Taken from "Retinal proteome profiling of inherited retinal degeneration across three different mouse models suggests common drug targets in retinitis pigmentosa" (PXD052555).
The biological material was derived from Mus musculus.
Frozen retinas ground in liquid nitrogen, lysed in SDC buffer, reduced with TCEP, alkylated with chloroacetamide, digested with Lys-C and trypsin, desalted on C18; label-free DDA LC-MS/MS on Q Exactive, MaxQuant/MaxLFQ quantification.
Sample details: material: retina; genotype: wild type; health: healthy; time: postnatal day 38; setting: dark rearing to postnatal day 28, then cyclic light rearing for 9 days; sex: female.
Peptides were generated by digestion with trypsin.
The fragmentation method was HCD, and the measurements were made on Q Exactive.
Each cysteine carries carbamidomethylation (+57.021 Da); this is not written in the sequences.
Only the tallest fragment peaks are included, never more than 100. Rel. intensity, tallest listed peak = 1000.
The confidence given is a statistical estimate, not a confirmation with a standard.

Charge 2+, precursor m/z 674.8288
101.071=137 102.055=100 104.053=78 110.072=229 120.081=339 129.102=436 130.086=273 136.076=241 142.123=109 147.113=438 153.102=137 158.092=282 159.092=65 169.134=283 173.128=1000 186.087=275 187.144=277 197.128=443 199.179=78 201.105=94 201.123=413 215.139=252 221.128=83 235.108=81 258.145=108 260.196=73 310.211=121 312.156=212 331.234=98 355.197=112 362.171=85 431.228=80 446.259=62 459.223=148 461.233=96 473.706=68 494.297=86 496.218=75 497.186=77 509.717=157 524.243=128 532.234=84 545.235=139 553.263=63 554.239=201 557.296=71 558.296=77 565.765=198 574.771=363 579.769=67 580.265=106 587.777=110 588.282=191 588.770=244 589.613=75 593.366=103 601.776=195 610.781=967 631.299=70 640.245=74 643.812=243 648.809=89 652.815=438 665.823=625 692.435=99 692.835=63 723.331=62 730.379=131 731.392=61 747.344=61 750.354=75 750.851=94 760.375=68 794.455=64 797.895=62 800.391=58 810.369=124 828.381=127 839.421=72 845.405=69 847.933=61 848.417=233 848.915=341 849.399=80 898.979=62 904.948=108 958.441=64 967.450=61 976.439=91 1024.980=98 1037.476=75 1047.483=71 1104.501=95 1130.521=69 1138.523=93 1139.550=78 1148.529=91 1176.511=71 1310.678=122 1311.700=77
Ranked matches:
1. TVTAMDVVYALK and a calcium ion in place of two protons (+37.947 Da), position not fixed by the fragments [90%]
Annotated peaks: 173.128 a2, 665.823 parent-H2O^2+, 147.113 y1, 129.102 y1-H2O, 201.123 b2, 574.771 y10^2+, 130.086 y1-NH3, 136.076 imm(Y), 565.765 y10-H2O^2+, 524.243 y9^2+, 828.381 y7-NH3, 355.197 b4-H2O, 593.366 y5, 692.435 y6, 331.234 y3, 976.439 y8, 1148.529 y10, 494.297 y4, 104.053 imm(M), 260.196 y2, 1047.483 y9, 845.405 y7, 1130.521 y10-H2O, 958.441 y8-H2O